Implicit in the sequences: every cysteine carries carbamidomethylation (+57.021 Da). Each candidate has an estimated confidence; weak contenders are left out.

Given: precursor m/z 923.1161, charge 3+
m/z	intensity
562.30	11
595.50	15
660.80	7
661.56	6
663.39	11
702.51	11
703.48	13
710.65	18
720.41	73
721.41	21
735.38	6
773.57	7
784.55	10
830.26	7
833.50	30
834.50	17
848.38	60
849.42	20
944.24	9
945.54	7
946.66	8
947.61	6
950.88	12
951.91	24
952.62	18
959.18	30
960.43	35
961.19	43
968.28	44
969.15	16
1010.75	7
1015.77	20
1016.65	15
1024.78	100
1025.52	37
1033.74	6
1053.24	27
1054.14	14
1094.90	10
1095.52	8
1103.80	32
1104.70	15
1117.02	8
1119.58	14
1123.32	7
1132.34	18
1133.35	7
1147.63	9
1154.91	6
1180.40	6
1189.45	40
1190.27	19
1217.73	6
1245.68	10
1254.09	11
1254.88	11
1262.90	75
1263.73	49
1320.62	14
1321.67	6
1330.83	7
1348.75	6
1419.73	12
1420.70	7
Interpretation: HGYTEM[Oxidation]IPPFMVNSNSLLGTGNFPK
Posterior probability: 99%
Modifications: oxidation on M6
Elemental formula: C124H187N31O37S2
Mass error: +4.3 ppm
Bond coverage: 15 of 24
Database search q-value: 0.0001
From protein: Serine--tRNA ligase (serS, Q6MRK1)
Location: 196-220
Neutral mass: 2766.326 Da
Fragment annotation:
y5: 562.30
b10^2: 595.50
b11^2: 660.80
y6: 663.39
b12^2: 710.65
y7: 720.41
y7 isotope: 721.41
b6: 735.38
b7-H2O: 830.26
y8: 833.50
y8 isotope: 834.50
b7: 848.38
b7 isotope: 849.42
b8: 945.54
y9: 946.66
y9 isotope: 947.61
b17-H2O^2: 959.18
y18^2: 960.43
b17^2: 968.28
b18^2: 1024.78
y10: 1033.74
b19^2: 1053.24
b20^2: 1103.80
b21^2: 1132.34
y11: 1147.63
b10 or b22^2: 1189.45
y12-NH3: 1217.73
b23^2: 1262.90
b11: 1320.62
b11 isotope: 1321.67
y13: 1348.75
b12: 1419.73
b12 isotope: 1420.70

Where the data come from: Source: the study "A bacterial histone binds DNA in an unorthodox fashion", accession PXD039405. Experimental condition: organism: Bdellovibrio bacteriovorus; material: cells; extract: sucrose gradient top fraction (soluble cytosolic proteins); method: LTQ Orbitrap Velos, CID, 120 min stepped gradient. Peptides were generated by digestion with trypsin. Dissociation method: CID. Fragments were measured at unit resolution, so match them within 0.5 m/z.